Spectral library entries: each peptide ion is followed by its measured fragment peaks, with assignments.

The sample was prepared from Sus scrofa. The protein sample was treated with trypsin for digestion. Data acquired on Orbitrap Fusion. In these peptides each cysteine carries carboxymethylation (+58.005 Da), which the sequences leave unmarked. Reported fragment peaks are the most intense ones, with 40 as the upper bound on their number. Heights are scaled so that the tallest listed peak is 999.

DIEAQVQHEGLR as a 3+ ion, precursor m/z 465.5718
[
129.103|163,
130.087|69,
136.076|163,
141.103|58,
144.102|125,
147.113|75,
155.082|61,
156.103|64,
173.093|59,
175.120|167 y1,
183.077|69,
183.114|117,
185.166|57,
200.104|65 internal AQ,
201.124|999 a2,
215.140|66,
229.120|90 b2,
311.137|152 internal EAQ-H2O,
329.149|90 internal EAQ,
345.227|136 y3,
361.688|64 y6-NH3++,
435.711|68,
474.272|168 y4,
475.256|149 y8-NH3++,
519.285|101 y9++,
524.300|64,
566.287|56,
572.345|63,
574.800|72 y10-H2O++,
575.300|109 y10-NH3++,
583.802|52 y10++,
584.308|71 y10++ iso1,
611.333|315 y5,
647.311|133,
721.382|55 y6-H2O,
722.370|89 y6-NH3,
739.393|337 y6,
760.394|55,
838.462|236 y7,
966.520|58 y8
]
Confidence: 99%

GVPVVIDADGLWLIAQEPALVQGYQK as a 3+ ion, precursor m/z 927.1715
[
159.092|93 imm W,
169.134|66,
229.119|130 internal ID,
296.198|75 internal VPV,
328.188|185 internal VID,
353.219|65 b4,
452.289|68 b5,
495.258|129 y4,
498.295|106,
502.284|140 y9++,
533.786|130,
565.379|60 b6,
590.327|153,
606.298|106 y5-NH3,
623.320|136 y5,
722.390|163 y6,
771.381|80,
783.541|88,
784.544|114,
835.467|94 y7,
880.486|196,
884.469|71,
969.617|118,
1003.562|999 y9,
1036.577|88 b11,
1066.565|210,
1132.602|158 y10,
1179.654|133,
1196.746|62,
1197.758|66,
1222.635|76 b12,
1223.658|63,
1243.637|139 y11-NH3,
1260.666|150 y11,
1283.779|111,
1331.704|201 y12,
1363.708|66,
1411.839|72,
1412.845|107,
1444.778|104 y13
]
Confidence: 99%